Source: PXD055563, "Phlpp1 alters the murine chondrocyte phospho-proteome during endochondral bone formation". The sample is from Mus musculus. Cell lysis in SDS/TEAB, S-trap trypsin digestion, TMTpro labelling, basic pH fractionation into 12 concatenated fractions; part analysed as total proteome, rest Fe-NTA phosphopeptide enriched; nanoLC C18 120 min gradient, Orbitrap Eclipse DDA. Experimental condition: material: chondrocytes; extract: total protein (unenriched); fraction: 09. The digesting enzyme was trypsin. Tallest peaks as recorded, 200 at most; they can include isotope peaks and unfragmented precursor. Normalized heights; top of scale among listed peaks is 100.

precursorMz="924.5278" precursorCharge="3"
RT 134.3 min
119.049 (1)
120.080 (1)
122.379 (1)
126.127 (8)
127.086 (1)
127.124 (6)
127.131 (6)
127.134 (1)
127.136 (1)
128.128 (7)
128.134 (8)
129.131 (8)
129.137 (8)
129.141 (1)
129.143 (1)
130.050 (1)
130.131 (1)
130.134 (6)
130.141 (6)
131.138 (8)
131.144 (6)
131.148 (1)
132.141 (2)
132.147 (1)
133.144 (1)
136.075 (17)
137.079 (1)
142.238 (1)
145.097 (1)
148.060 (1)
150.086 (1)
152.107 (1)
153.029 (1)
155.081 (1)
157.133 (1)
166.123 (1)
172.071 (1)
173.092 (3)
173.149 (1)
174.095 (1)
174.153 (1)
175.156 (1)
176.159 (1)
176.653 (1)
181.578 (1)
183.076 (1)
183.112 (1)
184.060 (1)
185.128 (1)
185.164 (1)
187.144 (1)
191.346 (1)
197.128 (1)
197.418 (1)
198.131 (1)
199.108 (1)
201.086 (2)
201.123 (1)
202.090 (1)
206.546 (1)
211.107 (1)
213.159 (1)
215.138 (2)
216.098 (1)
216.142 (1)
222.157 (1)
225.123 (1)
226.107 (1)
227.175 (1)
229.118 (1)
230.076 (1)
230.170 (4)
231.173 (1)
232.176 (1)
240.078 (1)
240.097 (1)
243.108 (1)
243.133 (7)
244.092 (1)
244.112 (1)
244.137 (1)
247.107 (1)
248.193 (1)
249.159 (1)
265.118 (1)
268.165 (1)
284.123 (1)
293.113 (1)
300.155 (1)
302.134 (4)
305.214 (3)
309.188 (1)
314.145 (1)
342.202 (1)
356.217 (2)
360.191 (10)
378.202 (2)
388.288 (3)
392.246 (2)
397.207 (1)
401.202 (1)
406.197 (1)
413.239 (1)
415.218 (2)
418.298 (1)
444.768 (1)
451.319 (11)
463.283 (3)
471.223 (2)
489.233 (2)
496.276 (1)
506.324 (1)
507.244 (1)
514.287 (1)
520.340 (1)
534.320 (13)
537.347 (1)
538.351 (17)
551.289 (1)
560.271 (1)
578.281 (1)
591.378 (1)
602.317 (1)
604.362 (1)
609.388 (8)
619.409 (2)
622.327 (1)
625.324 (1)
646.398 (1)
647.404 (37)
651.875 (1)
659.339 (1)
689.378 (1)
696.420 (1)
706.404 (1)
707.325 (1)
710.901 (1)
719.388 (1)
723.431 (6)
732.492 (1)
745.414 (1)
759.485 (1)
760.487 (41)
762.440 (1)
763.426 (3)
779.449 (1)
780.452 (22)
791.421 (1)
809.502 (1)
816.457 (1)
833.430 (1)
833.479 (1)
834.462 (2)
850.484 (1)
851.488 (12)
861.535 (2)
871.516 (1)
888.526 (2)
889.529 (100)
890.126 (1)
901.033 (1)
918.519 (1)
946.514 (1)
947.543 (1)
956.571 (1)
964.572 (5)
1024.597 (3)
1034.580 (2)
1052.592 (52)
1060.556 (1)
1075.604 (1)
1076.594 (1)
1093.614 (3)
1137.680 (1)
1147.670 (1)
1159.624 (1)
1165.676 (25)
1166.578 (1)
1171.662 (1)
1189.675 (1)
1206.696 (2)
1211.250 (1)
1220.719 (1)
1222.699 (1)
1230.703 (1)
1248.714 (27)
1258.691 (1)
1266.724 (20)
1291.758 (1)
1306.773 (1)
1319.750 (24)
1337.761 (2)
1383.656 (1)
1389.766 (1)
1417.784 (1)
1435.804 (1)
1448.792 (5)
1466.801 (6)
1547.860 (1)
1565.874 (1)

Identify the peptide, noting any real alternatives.
[+304.2071]-SAAILEYLTAEVLELAGNASK[+304.2071]
P(correct): 99%

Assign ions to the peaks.
- tag reporter, 126.127
- tag reporter, 127.124
- tag reporter, 127.131
- tag reporter, 127.134
- tag reporter, 127.136
- tag reporter, 128.128
- tag reporter, 128.134
- tag reporter, 129.131
- tag reporter, 129.137
- tag reporter, 129.141
- tag reporter, 129.143
- tag reporter, 130.131
- tag reporter, 130.134
- tag reporter, 130.141
- tag reporter, 131.138
- tag reporter, 131.144
- tag reporter, 131.148
- tag reporter, 132.141
- tag reporter, 132.147
- tag reporter, 133.144
- Y immonium, 136.075
- Y immonium iso1, 137.079
- int TA-CO, 145.097
- int TA-H2O, 155.081
- int AI-CO, 157.133
- int GN, 172.071
- int TA, 173.092
- int TA iso1, 174.095
- int AE-H2O, 183.076
- int AI, 185.128
- int VL-CO, 185.164
- int LT-CO, 187.144
- int LT-H2O, 197.128
- int LT-H2O iso1, 198.131
- int AE, 201.086
- int EV-CO, 201.123
- int AE iso1, 202.090
- int EV-H2O, 211.107
- int VL, 213.159
- int LT, 215.138
- int LT iso1, 216.142
- int LE-H2O, 225.123
- int IL, 227.175
- int EV, 229.118
- int AGN, 243.108
- int LE, 243.133
- int AGN iso1, 244.112
- int LE iso1, 244.137
- int EY-CO, 265.118
- int TAE-H2O, 284.123
- int EY, 293.113
- int AEV, 300.155
- int TAE, 302.134
- intact tag, 305.214
- int AGNA, 314.145
- int EVL, 342.202
- int ILE, 356.217
- int YLT-H2O, 360.191
- int YLT, 378.202
- b1, 392.246
- int TAEV, 401.202
- int LEY, 406.197
- int AEVL, 413.239
- int LTAE, 415.218
- y1, 451.319
- b2, 463.283
- a3, 506.324
- int EYLT, 507.244
- y2-H2O, 520.340
- b3, 534.320
- y2, 538.351
- y3-H2O, 591.378
- y3, 609.388
- a4, 619.409
- b4, 647.404
- y4-NH3, 706.404
- y4, 723.431
- a5, 732.492
- b5, 760.487
- y5-H2O, 762.440
- y5-NH3, 763.426
- y5, 780.452
- y6-H2O, 833.479
- y6-NH3, 834.462
- y6, 851.488
- a6, 861.535
- b6-H2O, 871.516
- b6, 889.529
- parent-H2O+++, 918.519
- y7-NH3, 947.543
- y7, 964.572
- a7, 1024.597
- b7-H2O, 1034.580
- b7, 1052.592
- y8-H2O, 1075.604
- y8-NH3, 1076.594
- y8, 1093.614
- a8, 1137.680
- b8-H2O, 1147.670
- b8, 1165.676
- y9-NH3, 1189.675
- y9, 1206.696
- b9-H2O, 1248.714
- b9, 1266.724
- b10-H2O, 1319.750
- b10, 1337.761
- y11-NH3, 1417.784
- b11-H2O, 1448.792
- b11, 1466.801
- b12-H2O, 1547.860
- b12, 1565.874

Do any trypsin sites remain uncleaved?
Missed sites: 0.